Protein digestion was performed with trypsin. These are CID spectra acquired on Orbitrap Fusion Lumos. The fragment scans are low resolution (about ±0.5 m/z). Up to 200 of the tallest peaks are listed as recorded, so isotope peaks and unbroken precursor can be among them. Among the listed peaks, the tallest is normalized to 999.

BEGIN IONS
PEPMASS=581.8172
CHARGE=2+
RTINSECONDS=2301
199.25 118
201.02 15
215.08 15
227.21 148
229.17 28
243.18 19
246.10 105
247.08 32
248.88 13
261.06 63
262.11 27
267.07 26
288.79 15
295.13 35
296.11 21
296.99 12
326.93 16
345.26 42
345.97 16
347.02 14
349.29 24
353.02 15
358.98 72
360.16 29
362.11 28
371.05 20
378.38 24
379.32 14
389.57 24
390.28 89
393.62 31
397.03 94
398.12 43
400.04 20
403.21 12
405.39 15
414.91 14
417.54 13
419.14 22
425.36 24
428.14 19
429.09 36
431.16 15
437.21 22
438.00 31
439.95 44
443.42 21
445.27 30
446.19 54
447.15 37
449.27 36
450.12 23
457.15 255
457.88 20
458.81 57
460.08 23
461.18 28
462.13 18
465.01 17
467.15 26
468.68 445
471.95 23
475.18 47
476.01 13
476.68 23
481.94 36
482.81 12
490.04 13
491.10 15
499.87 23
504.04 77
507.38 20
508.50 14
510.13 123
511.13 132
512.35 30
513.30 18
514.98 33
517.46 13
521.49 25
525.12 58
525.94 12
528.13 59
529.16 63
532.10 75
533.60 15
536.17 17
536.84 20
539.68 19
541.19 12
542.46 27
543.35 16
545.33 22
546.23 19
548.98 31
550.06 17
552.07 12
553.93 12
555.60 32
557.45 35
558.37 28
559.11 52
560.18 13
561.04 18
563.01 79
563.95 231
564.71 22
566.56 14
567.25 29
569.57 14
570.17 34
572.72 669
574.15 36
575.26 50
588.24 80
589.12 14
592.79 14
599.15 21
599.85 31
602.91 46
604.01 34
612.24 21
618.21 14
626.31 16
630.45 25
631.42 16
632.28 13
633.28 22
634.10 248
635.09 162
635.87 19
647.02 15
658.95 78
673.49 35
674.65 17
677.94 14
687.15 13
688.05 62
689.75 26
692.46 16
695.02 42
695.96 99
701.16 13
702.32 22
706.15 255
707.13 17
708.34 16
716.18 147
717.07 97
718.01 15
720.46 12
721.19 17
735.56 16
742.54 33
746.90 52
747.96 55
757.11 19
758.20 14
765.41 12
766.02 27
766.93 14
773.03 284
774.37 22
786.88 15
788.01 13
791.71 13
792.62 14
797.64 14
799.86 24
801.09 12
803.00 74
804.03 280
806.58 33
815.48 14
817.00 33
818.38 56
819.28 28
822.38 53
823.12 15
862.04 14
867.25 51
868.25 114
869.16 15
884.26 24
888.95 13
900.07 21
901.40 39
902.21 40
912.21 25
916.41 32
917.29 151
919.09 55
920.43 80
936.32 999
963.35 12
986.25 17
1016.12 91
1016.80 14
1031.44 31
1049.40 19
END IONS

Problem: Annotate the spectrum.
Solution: y2 +NK (261.06), y4 +PV (457.15), y5 +M (588.24), y7 +GA (716.18), y8 +G (773.03), y9 +Y (936.32), y9++ (468.68), b2 +LI (227.21), b3 +Y (390.28), b6 +GGA (575.26), b7 +M (706.15), b4-H2O (429.09), a2 (199.25), a3 (362.11), a4 (419.14), precursor-H2O++ (572.72), y5 13C (589.12), b7 13C (707.13)

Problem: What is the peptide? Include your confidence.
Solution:
#1 LIYGGAMPVNK [0.99]

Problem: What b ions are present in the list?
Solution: b2, b3, b6 and b7.